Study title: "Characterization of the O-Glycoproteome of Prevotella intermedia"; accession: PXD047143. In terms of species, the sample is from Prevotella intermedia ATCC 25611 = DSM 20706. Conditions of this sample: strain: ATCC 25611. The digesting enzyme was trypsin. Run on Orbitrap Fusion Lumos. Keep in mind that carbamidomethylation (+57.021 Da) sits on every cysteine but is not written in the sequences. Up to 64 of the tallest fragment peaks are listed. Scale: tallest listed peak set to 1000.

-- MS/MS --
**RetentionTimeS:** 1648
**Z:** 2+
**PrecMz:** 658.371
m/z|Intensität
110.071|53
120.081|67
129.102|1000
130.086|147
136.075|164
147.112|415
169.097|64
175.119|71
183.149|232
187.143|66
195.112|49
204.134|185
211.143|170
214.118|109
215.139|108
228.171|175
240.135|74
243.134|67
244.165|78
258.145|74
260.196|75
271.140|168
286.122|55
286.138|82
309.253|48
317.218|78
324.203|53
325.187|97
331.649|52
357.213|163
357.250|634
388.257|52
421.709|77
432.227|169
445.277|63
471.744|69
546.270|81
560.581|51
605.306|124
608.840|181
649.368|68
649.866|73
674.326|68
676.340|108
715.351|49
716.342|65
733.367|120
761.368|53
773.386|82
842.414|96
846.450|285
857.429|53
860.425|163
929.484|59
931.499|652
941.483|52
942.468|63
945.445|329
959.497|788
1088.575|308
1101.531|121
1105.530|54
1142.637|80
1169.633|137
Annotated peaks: 147.112 = y1, 204.134 = y2, 317.218 = y3, 388.257 = y4, 445.277 = y5, 605.306 = y6, 733.367 = y7, 846.450 = y8, 1088.575 = y10, 608.840 = y11^2, 228.171 = b2, 357.213 = b3, 1169.633 = b11, 129.102 = y1-H2O, 130.086 = y1-NH3, 716.342 = y7-NH3, 211.143 = b2-NH3, 649.368 = precursor-H2O^2, 649.866 = precursor-NH3^2
Call: VKEILQCGAIGK
Estimated confidence: near certain, 99%
Formula: C57H102N16O17S; Monoisotopic mass: 1314.7330 Da; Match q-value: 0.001; Neutral mass: 1314.727 Da; Residues the ladder does not order: none
Apparently also in the isolation window: VNGVGDVQNPGMK/2 at m/z 657.83, with 214.118 = b2, 271.140 = b3, 432.227 = y4, 546.270 = y5, 674.326 = y6, 945.445 = y9, 1101.531 = y11